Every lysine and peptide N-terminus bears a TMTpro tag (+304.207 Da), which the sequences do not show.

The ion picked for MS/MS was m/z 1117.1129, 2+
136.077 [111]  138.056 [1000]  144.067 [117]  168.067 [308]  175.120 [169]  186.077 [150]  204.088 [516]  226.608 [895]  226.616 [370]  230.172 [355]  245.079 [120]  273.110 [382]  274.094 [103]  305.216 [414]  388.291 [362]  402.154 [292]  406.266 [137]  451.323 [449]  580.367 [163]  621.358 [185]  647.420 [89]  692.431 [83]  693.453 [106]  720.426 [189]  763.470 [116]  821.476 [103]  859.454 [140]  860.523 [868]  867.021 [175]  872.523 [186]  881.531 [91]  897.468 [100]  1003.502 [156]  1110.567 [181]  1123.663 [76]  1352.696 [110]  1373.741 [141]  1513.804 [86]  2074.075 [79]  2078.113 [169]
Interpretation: TSQVTSSDLESTLEK
Confidence: confident
PTMs: only the fixed ones | Calculated monoisotopic mass: 2232.1982 Da | Backbone bonds with an ion: 9 of 14 | Protein: Leucine-rich PPR motif-containing protein, mitochondrial (Lrpprc, Q6PB66) | Position in protein: 655-669
Marked peaks: 451.32 = y1+; 580.37 = y2+; 693.45 = y3+; 881.53 = y5+; 1123.66 = y7+; 1513.80 = y11+; 406.27 = b1+; 621.36 = b3+; 720.43 = b4+; 821.48 = b5+; 1110.57 = b8+; 1352.70 = b10+; 692.43 = a4+; 305.22 = cleaved tag

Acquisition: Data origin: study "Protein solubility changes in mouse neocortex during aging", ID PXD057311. Organism: Mus musculus. The sample was digested using trypsin. Recorded with HCD fragmentation (instrument: Orbitrap Exploris 480).